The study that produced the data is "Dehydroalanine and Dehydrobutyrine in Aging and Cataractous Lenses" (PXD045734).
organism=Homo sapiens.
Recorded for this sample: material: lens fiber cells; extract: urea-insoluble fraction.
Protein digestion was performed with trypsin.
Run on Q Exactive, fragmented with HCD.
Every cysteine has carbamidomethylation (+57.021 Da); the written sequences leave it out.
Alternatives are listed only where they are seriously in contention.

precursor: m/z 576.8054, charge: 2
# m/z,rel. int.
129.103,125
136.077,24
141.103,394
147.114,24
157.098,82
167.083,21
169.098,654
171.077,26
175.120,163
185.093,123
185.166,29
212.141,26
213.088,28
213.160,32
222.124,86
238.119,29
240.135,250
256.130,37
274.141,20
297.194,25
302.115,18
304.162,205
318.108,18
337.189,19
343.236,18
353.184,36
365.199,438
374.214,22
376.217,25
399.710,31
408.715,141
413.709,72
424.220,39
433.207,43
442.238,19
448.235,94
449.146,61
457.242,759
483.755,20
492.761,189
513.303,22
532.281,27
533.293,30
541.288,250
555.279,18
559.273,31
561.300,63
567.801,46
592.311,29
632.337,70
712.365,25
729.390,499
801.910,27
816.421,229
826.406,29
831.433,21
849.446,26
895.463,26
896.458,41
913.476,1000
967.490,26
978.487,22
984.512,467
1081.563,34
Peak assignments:
- 175.120: y1
- 304.162: y2
- 433.207: y3
- 561.300: y4
- 632.337: y5
- 729.390: y6
- 365.199: y6^2
- 816.421: y7
- 408.715: y7^2
- 913.476: y8
- 457.242: y8^2
- 984.512: y9
- 492.761: y9^2
- 1081.563: y10
- 541.288: y10^2
- 169.098: b2
- 240.135: b3
- 337.189: b4
- 424.220: b5
- 592.311: b7
- 849.446: b9
- 978.487: b10
- 712.365: y6-NH3
- 399.710: y7-H2O^2
- 895.463: y8-H2O
- 448.235: y8-H2O^2
- 967.490: y9-NH3
- 483.755: y9-H2O^2
- 532.281: y10-H2O^2
- 222.124: b3-H2O
- 831.433: b9-H2O
- 141.103: a2
- 212.141: a3
- 567.801: parent-H2O^2
- 157.098: int PS-CO
- 167.083: int PS-H2O
- 185.093: int PS
- 238.119: int APS-H2O
- 256.130: int APS
- 297.194: int PAK
- 353.184: int PAPS
- 555.279: int PAKEE
Ranked matches:
- APAPSPAKEER: 99%
Calculated monoisotopic mass: 1151.5935 Da
Precursor error: +2.4 ppm
Intensity explained: 90%
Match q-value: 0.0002
From protein: Paralemmin-1 (PALM, O75781)
Position in protein: 120-130
Species: Homo sapiens
Order not shown by the fragments: none